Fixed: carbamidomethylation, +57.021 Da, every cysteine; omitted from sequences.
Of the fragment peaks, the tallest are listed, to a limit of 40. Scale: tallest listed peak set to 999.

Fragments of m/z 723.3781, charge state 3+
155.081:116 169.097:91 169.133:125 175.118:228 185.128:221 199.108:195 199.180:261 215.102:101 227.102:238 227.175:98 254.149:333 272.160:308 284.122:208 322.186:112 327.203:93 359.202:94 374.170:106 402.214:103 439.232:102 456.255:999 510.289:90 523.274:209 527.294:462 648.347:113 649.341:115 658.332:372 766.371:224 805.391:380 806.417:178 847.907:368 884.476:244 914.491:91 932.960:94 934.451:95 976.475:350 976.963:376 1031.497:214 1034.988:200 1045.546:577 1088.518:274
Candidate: ILAETIQDPVGPEFMAPPSR (confidence 90%)
Elemental formula: C97H154N24O30S; Mass error: +6.5 ppm; Matched intensity: 55%; Cleavages seen: 10 of 19; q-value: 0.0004; Source protein: Probable oxidoreductase (PA1127, Q9I4K8); Species: Pseudomonas aeruginosa; Order taken from the database: A3-D8, P9-V10, E13-F14, P18-S19
Fragment annotation:
155.081 116 internal GP
169.097 91 internal AP
169.133 125 unknown
175.118 228 y1
185.128 221 internal LA
199.108 195 internal PE-CO
199.180 261 a2
215.102 101 unknown
227.102 238 internal PE
227.175 98 b2
254.149 333 internal PVG
272.160 308 unknown
284.122 208 internal GPE
322.186 112 unknown
327.203 93 unknown
359.202 94 y3
374.170 106 internal PEF
402.214 103 unknown
439.232 102 y4-NH3
456.255 999 y4
510.289 90 b5-H2O
523.274 209 unknown
527.294 462 y5
648.347 113 unknown
649.341 115 unknown
658.332 372 y6
766.371 224 unknown
805.391 380 unknown
806.417 178 unknown
847.907 368 unknown
884.476 244 b8
914.491 91 unknown
932.960 94 unknown
934.451 95 y8
976.475 350 unknown
976.963 376 unknown
1031.497 214 y9
1034.988 200 unknown
1045.546 577 unknown
1088.518 274 y10

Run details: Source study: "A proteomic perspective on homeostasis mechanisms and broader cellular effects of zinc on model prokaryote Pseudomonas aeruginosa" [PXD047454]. Material from Pseudomonas aeruginosa PAO1 was analysed. Conditions of this sample: material: cells; medium: M9 minimal medium; time: 16 h (mid-log phase). Protease: trypsin. The data come from Q Exactive.